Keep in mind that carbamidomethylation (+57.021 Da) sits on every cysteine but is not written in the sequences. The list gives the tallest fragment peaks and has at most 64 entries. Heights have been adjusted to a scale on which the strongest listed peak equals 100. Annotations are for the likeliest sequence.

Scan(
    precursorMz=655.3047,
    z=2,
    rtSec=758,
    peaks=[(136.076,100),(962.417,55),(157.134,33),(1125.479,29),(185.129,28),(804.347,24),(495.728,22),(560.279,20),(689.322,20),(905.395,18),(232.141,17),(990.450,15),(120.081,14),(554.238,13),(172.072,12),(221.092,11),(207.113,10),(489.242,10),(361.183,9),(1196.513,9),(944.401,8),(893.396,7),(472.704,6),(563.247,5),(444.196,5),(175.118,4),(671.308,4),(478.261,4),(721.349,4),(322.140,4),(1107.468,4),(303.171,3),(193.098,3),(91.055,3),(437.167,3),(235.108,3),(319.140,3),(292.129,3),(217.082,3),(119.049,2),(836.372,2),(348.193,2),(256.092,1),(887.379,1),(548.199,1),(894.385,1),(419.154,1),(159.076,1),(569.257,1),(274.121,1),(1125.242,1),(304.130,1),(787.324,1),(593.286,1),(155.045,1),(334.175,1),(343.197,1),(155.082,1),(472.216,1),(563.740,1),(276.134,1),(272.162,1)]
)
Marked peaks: y1 +R 175.118; y2 +G 232.141; y3 +E 361.183; y4 +Q 489.242; y5 +A 560.279; y6 +E 689.322; y7 +D 804.347; y8 +T 905.395; y9 +G 962.417; y10 +Y 1125.479; y10(2+) 563.247; y11 +A 1196.513; b2 +LA 185.129; b3 +Y 348.193; y4-NH3 472.216; y6-H2O 671.308; y7-NH3 787.324; y8-H2O 887.379; y8-H2O(2+) 444.196; y9-H2O 944.401; y9-H2O(2+) 472.704; y10-H2O 1107.468; y10-H2O(2+) 554.238; a2 157.134; int. GT 159.076; int. YG-CO 193.098; int. AY-CO 207.113; int. TD 217.082; int. YG 221.092; int. AY 235.108; int. AYG 292.129; int. YGT-H2O 304.130; int. YGT 322.140; int. YGTD 437.167; immonium Y 136.076
Best hit: LAYGTDEAQEGR
Confidence in the match: firm
Not ruled out: n/a
Calculated mass: 1308.5946 Da | Error: +0.2 ppm | Backbone bonds with an ion: 11 of 11 | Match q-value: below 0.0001 | Source protein: 1,4-dihydroxy-2-naphthoyl-CoA synthase (menB, Q1D7L6)

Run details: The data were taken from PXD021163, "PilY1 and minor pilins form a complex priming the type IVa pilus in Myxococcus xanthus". Species of origin: Myxococcus xanthus DK 1622. Sample details: strain: DK1622 derivative. The proteins had been digested by trypsin. Acquisition instrument: Q Exactive.